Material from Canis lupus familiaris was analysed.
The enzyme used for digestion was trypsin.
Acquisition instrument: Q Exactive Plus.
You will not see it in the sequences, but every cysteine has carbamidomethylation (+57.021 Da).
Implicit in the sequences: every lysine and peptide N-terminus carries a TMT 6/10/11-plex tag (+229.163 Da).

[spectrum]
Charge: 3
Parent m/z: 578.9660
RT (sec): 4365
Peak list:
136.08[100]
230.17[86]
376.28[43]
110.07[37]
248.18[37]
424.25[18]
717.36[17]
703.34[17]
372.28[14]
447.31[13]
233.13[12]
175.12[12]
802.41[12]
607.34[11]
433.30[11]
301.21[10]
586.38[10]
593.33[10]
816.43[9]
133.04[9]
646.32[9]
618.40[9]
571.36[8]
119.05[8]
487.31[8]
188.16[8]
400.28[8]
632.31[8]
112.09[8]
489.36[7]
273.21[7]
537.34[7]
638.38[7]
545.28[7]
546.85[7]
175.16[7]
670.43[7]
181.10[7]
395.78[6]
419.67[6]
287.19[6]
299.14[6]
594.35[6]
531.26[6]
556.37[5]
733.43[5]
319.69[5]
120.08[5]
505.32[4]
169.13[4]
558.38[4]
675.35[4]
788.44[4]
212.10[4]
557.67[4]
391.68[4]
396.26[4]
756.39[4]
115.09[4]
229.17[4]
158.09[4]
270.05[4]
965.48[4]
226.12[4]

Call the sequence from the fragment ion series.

A neutral mass of 1733.876 Da follows from the precursor at m/z 578.9660 with charge 3+.

y ladder, starting at 19.018 for water plus a proton, read from the C-terminus:
y1 376.28: +357.26 = K(+229.16)
y2 433.30: +57.02 = G
y3 593.33: +160.03 = C(+57.02)
y4 756.39: +163.06 = Y
Going from the last y ion to the whole peptide (MH+): 978.49 = an unread stretch

The b series goes from the N-terminus, and its starting value is a proton (1.007):
b1 301.21: +300.20 = A with the terminal +229.16
b3 545.28: +244.07 = a mass that would fit D + E, or M(+15.99) + P
b4 646.32: +101.04 = T
b5 717.36: +71.04 = A
b6 816.43: +99.07 = V

From b 816.43, y 756.39 and the neutral mass: 163.07 = Y

Combined: A{244.07}TAVYYCGK. These steps give only the mass of each gap.

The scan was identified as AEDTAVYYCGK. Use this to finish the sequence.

- ED: calculated 244.070, observed 244.07
The whole peptide comes to 1733.870 Da, against 1733.876 measured.

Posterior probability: 99%
Identified fragments: 376.28 y1 +K | 433.30 y2 +G | 593.33 y3 +C | 756.39 y4 +Y | 301.21 b1 +A | 545.28 b3 +ED | 646.32 b4 +T | 717.36 b5 +A | 816.43 b6 +V | 273.21 a1 | 788.44 a6 | 133.04 imm(C(cam)) | 136.08 imm(Y) | 230.17 cleaved tag